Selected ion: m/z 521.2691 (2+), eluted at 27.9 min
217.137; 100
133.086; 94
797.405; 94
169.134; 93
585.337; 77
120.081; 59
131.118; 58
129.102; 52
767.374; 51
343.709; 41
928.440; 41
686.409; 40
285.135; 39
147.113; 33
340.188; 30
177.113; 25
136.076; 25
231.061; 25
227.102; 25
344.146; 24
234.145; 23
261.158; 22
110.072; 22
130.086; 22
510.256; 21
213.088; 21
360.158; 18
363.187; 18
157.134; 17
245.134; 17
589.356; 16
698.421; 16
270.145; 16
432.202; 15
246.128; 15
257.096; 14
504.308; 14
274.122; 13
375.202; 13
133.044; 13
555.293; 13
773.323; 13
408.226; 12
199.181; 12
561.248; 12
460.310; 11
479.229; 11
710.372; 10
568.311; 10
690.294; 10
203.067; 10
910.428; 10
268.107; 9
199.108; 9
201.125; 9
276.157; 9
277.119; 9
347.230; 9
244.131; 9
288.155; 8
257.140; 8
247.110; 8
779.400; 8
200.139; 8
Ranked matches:
  IMSSIFSEK	confident
Modified residues: none | Formula: C46H76N10O15S | Error: +2.3 ppm | Backbone bonds with an ion: 7 of 8 | Order not shown by the fragments: S4-I5
Marked peaks:
120.081  Imm-F
129.102  y1-H2O
130.086  y1-NH3
147.113  y1
217.137  a2
245.134  b2
270.145  int SSI-H2O
276.157  y2
288.155  int SSI
363.187  y3
510.256  y4
710.372  y6
779.400  y7-H2O
797.405  y7
910.428  y8-H2O
928.440  y8
Likely co-fragmented peptide: FHFEETSPELISK, 3+, precursor 521.93. Ions: y2 234.145, b2 285.135, y3 347.230, b3 432.202, y4 460.310, b4 561.248, y5 589.356, y6 686.409, b5 690.294

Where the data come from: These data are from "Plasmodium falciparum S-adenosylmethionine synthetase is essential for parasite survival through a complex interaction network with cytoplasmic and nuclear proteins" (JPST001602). For digestion, trypsin was used. The method of fragmentation was HCD.